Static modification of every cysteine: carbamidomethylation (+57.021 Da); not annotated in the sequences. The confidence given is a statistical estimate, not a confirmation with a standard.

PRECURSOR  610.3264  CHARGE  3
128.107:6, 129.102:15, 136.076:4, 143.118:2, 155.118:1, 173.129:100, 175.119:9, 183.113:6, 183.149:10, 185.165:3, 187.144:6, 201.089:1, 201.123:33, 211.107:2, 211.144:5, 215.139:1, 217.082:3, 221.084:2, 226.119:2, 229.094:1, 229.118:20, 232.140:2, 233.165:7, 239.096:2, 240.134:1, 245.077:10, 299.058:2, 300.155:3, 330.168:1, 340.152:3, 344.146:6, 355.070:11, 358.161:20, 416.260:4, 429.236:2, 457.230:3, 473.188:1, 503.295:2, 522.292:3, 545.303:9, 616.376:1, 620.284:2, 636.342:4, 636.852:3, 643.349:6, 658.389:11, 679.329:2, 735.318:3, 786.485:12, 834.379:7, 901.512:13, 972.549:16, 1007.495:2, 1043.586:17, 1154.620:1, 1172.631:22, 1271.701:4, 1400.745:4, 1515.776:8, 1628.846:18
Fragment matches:
173.129 → a_2
175.119 → y_1
183.113 → b_2-H2O
201.089 → int EA
201.123 → b_2
217.082 → int DE-CO
229.118 → int LD
245.077 → int DE
300.155 → int VEA
340.152 → int LDE-H2O
344.146 → int DEV
358.161 → int LDE
416.260 → y_3
429.236 → b_4
457.230 → int VLDE
473.188 → int DEVE
522.292 → y_9 2+
545.303 → y_4
658.389 → y_5
786.485 → y_6
901.512 → y_7
972.549 → y_8
1043.586 → y_9
1154.620 → y_10-H2O
1172.631 → y_10
1271.701 → y_11
1400.745 → y_12
1515.776 → y_13
1628.846 → y_14
Peptide: TVLDEVEAADKLEQLR
Match probability: 0.99
Also possible: none
Elemental formula: C78H133N21O29 | Share of listed intensity explained: 75% | Order taken from the database: T1-V2, Q14-L15

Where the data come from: Sample from Verticillium dahliae JR2. Experimental condition: strain: JR2; material: mycelium; medium: potato dextrose medium; time: 5 days growth; extract: GFP-Trap pull-down eluate. The protease here was trypsin. For these measurements the instrument was Q Exactive HF. Fragments with a clear isotope pattern were recalculated as singly charged ions.